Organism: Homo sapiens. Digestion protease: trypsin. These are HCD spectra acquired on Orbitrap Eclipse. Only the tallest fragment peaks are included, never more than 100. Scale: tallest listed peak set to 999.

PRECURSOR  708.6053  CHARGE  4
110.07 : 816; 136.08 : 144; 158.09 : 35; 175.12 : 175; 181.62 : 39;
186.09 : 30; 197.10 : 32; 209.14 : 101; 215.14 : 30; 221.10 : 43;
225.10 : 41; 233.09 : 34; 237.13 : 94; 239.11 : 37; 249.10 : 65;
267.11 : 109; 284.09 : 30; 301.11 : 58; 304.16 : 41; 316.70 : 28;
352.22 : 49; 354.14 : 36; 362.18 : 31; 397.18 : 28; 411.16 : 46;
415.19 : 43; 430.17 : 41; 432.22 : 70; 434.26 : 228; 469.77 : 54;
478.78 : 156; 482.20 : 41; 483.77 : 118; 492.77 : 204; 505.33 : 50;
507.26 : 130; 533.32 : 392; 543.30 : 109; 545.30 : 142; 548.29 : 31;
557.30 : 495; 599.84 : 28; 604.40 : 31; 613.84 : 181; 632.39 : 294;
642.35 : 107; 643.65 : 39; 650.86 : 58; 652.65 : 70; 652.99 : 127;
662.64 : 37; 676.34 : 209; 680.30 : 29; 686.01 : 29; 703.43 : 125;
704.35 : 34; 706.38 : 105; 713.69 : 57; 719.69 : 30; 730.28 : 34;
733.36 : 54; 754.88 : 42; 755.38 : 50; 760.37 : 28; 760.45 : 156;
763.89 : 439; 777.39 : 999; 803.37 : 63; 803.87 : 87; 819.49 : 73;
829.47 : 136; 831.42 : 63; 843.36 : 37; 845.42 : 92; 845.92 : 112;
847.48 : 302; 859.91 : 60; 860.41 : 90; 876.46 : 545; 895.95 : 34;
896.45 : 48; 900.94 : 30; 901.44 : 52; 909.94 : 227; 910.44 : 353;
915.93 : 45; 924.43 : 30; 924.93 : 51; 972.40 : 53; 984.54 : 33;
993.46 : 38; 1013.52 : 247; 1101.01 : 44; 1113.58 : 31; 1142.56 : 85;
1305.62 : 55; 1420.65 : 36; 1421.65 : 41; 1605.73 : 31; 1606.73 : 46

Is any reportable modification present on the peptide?
Yes, it has a TMTpro tag on the N-terminus.

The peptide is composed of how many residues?
It has 22 residues.

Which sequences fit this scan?
#1 (tmtpro)-EVVAGSHELGQDYEHVTMLQER [99%]

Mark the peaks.
y1 = 175.12, y2 = 304.16, y3 = 432.22, y4 = 545.30, y5 = 676.34, y6 = 777.39, y7 = 876.46, y8 = 1013.52, y8++ = 507.26, y9 = 1142.56, y10 = 1305.62, y11 = 1420.65, y13 = 1605.73, y13++ = 803.37, y14++ = 859.91, y15++ = 924.43, b1 = 434.26, b2 = 533.32, b3 = 632.39, b4 = 703.43, b5 = 760.45, b6 = 847.48, b7 = 984.54, b7++ = 492.77, b8 = 1113.58, b8++ = 557.30, b9++ = 613.84, b10++ = 642.35, b11++ = 706.38, b12++ = 763.89, b13++ = 845.42, b14++ = 909.94, b15+++ = 652.65, y1-NH3 = 158.09, y3-NH3 = 415.19, y6-NH3 = 760.37, b6-H2O = 829.47, b7-H2O++ = 483.77, b8-H2O++ = 548.29, b12-H2O++ = 754.88, b12-NH3++ = 755.38, b14-H2O++ = 900.94, b14-NH3++ = 901.44, a2 = 505.33, a3 = 604.40, a6 = 819.49, prec-NH3++++ = 704.35, int GQ = 186.09, int SH-CO = 197.10, int HV-CO = 209.14, int SH = 225.10, int TM = 233.09, int HV = 237.13, int HE-CO = 239.11, int HE-H2O = 249.10, int HE = 267.11, int GQD = 301.11, int SHE = 354.14, int GSHE = 411.16, int YEH = 430.17, H immonium = 110.07, Y immonium = 136.08, b15+++ 13C = 652.99, y13++ 13C = 803.87, b13++ 13C = 845.92, y14++ 13C = 860.41, b14++ 13C = 910.44, y15++ 13C = 924.93, y11 13C = 1421.65, y13 13C = 1606.73

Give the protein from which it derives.
Spectrin beta chain, non-erythrocytic 1 (SPTBN1, Q01082), residues 1718 to 1739.